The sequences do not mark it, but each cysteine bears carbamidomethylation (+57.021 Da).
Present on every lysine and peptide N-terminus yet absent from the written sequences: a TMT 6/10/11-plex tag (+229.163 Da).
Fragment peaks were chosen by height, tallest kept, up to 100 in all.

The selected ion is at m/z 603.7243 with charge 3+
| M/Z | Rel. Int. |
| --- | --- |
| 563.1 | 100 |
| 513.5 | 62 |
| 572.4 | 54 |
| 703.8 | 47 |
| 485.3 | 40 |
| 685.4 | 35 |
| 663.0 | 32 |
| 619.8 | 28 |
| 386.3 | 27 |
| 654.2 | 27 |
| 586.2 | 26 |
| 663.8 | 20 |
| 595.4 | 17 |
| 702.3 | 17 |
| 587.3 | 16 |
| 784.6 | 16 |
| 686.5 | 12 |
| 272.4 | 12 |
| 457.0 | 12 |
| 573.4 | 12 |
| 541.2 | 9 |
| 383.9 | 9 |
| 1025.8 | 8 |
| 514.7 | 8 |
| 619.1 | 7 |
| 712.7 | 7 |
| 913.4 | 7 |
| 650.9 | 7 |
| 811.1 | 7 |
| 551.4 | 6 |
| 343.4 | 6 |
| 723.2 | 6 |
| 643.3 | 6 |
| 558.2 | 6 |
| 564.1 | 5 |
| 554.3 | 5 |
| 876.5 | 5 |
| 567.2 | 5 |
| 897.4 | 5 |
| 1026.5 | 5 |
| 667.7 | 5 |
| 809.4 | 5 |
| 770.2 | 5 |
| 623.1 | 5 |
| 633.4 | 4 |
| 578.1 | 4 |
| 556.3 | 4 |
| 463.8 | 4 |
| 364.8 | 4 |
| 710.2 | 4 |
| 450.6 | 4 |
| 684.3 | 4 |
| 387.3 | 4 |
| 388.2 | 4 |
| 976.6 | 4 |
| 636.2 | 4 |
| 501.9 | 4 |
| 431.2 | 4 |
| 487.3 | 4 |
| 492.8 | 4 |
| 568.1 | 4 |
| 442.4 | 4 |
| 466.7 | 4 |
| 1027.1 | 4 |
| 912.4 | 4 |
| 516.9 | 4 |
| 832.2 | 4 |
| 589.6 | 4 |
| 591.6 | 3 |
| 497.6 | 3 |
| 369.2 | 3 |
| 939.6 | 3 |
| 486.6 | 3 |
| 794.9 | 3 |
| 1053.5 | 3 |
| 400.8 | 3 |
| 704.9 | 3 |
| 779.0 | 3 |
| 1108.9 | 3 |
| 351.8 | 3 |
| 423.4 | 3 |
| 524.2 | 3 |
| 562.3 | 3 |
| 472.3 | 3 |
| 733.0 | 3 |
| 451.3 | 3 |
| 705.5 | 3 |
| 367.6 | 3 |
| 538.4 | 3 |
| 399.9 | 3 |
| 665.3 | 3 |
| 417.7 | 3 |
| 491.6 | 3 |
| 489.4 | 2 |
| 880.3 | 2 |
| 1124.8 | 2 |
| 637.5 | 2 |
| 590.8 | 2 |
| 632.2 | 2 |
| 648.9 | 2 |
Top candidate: LIFVPLLVLSVNPR
Posterior probability: 0.99
Competing matches: none
Molecular formula: C85[13C]4H150N19[15N]O19; Calculated mass: 1808.1491 Da; Error: +1.1 ppm; Share of listed intensity explained: 57%; Bond coverage: 8 of 13; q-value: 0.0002; Protein match: Equilibrative Nucleoside Transporter (PAPYR_2860, A0ABQ8UUF7); Position in protein: 379-392; Protein's organism: Paratrimastix pyriformis; Stretches of unproven order: I2-L6, P13-R14
Annotated peaks: 272.4 y2, 386.3 y3, 485.3 y4, 572.4 y5, 685.4 y6, 784.6 y7, 343.4 b1, 457.0 b6^2+, 1025.8 b7, 513.5 b7^2+, 1124.8 b8, 563.1 b8^2+, 619.8 b9^2+, 663.0 b10^2+, 383.9 y7-18^2+, 654.2 b10-18^2+, 703.8 b11-18^2+, 387.3 y3 isotope, 573.4 y5 isotope, 686.5 y6 isotope

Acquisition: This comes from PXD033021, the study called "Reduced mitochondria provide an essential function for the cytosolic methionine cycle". Origin (species): Paratrimastix pyriformis. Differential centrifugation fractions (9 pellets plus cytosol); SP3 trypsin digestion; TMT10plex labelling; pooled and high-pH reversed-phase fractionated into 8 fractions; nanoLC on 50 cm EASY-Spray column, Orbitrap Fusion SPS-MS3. The sample: material: cells; tmt channels: differential centrifugation subcellular fractions (LOPIT). The peptides result from digestion with trypsin. These are CID spectra acquired on Orbitrap Fusion. The fragment scans are low resolution (about ±0.5 m/z).